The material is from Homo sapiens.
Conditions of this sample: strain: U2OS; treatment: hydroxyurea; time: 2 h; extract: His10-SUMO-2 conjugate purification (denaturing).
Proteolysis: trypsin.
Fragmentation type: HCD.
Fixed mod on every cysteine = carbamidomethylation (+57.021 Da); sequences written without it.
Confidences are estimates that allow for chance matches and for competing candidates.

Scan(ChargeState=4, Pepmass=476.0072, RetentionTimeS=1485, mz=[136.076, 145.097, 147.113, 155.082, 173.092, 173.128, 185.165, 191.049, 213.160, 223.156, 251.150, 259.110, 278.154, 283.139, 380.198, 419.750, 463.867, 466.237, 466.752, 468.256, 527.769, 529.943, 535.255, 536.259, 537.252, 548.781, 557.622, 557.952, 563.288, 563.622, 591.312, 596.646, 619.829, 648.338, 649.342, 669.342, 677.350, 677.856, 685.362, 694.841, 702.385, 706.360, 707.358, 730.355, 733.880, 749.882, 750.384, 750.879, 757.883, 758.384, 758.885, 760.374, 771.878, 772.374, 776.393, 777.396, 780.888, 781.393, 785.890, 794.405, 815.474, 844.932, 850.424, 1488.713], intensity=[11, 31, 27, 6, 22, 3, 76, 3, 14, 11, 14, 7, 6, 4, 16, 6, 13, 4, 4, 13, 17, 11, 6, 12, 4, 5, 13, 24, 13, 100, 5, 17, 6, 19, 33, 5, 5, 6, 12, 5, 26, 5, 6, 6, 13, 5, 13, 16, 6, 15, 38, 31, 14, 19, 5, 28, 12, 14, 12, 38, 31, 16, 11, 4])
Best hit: LVTAYQRSYKREQMK (confident)
Modified residues: none
Mass error: +0.4 ppm
Protein's organism: Homo sapiens
Neutral mass: 1900.000 Da
Residues the ladder does not order: Q6-R11, E12-Q13
Identified fragments: Imm-Y 136.076, y1+ 147.113, a2+ 185.165, b2+ 213.160, y2+ 278.154, y12+++ 529.943, y4+ 535.255, y13+++ 563.622, y14+++ 596.646, y10++ 677.350, y10++ M+1 677.856, y11-H2O++ 749.882, y11++ 758.885, y12-NH3++ 785.890, y12++ 794.405, y13++ 844.932